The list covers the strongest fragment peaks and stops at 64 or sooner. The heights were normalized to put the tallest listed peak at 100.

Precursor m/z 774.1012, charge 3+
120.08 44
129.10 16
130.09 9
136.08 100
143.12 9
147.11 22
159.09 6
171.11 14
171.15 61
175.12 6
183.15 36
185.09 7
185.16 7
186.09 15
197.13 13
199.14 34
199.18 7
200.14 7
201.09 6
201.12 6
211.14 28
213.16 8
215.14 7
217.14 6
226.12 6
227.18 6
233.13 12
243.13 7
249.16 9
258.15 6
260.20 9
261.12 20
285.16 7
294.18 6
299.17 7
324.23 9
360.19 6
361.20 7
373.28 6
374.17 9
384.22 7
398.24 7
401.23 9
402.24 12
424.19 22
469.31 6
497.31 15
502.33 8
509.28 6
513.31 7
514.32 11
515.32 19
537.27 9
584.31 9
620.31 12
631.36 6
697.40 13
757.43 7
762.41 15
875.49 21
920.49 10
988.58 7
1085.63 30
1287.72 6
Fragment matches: {"147.11": "y1 +K", "502.33": "y4 +LLE", "631.36": "y5 +E", "762.41": "y6 +M", "875.49": "y7 +I", "988.58": "y8 +I", "1085.63": "y9 +P", "1287.72": "y11 +TT", "199.14": "b2 +VV", "384.22": "b4 +AN", "497.31": "b5 +L", "757.43": "b7 +PY", "920.49": "b8 +Y", "129.10": "y1-H2O", "130.09": "y1-NH3", "258.15": "y2-H2O", "171.15": "a2", "143.12": "VA-CO internal", "171.11": "VA internal", "183.15": "LP-CO internal", "186.09": "AN internal", "197.13": "IT-H2O internal", "199.18": "II-CO internal", "211.14": "LP internal", "215.14": "IT internal", "227.18": "II internal", "233.13": "PY-CO internal", "243.13": "EL internal", "261.12": "PY internal", "285.16": "VAN internal", "324.23": "PII internal", "374.17": "IME internal", "398.24": "VANL internal", "424.19": "PYY internal", "537.27": "LPYY internal", "584.31": "PIIME internal", "697.40": "PIIMEL internal", "136.08": "Y immonium"}
Proposed peptides: {"VVANLPYYITTPIIMELLEK": "99%"}
Mods: none | Formula: C110H178N22O30S | Calculated monoisotopic mass: 2319.2800 Da | Explained intensity: 72% | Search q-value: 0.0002 | Order not shown by the fragments: A3-N4, P6-Y7, L17-E19

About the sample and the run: Proteins were digested with trypsin. MS instrument: Q Exactive HF | fragmentation: HCD.